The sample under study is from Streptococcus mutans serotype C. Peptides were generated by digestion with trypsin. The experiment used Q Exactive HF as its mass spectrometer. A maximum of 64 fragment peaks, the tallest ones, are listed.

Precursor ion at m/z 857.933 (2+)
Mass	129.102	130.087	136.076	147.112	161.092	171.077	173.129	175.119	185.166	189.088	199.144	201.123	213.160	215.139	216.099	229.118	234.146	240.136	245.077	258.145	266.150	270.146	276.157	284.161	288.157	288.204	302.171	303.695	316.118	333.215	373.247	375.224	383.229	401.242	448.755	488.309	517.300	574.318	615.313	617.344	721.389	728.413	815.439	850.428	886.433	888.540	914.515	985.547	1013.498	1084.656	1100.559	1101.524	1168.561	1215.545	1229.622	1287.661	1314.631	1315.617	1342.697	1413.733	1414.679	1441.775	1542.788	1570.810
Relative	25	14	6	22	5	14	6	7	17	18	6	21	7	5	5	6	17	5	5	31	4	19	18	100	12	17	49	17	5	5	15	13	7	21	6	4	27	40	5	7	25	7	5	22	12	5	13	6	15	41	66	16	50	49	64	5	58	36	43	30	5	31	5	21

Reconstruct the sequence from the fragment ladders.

At charge 2+, a precursor m/z of 857.933 gives a neutral mass of 1713.851 Da.

y series, reading in from the C-terminus, initial value water plus a proton (19.018):
y1 147.112: +128.094 = K
y2 234.146: +87.034 = S
y3 333.215: +99.069 = V
y5 517.300: +184.085 = maybe P + S; order not shown
y6 574.318: +57.018 = G
y7 721.389: +147.071 = F
y8 850.428: +129.039 = E
y9 1013.498: +163.070 = Y
y11 1215.545: +202.047 = maybe D + S; order not shown
y12 1314.631: +99.086 = V
Delta (MH+ - last y): 400.23 = a stretch that the mass alone does not identify

Series: b; read from: N-terminus; start: a proton (1.007):
b2 189.088: +188.081 = maybe G + M, or S + T; order not shown
b3 302.171: +113.083 = L/I
b4 401.242: +99.071 = V

Combined: <gap 188.081>LVV<gap 202.047>YEFG<gap 184.085>VSK. These steps give only the mass of each gap. L = Leu or Ile.

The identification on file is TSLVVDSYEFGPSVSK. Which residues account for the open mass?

Gap 188.081 -> TS (188.080)
Gap 202.047 -> DS (202.059)
Gap 184.085 -> PS (184.085)
Total: 1713.846 Da calculated, 1713.851 Da from the precursor.

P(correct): 99%
Fragment annotation:
b(3)-H2O	284.161
y(12)	1314.631
y(11)	1215.545
b(3)	302.171
y(6)	574.318
y(5)	517.300
y(7)	721.389
y(1)-H2O	129.102
y(1)	147.112
y(8)	850.428
b(4)	401.242
internal SL	201.123
b(2)	189.088
internal LV-CO	185.166
y(2)	234.146
y(9)	1013.498
a(4)	373.247
b(2)-H2O	171.077
y(1)-NH3	130.087
b(4)-H2O	383.229
internal LV	213.160
internal VV	199.144
internal SL-CO	173.129
imm(Y)	136.076
a(2)	161.092
y(3)	333.215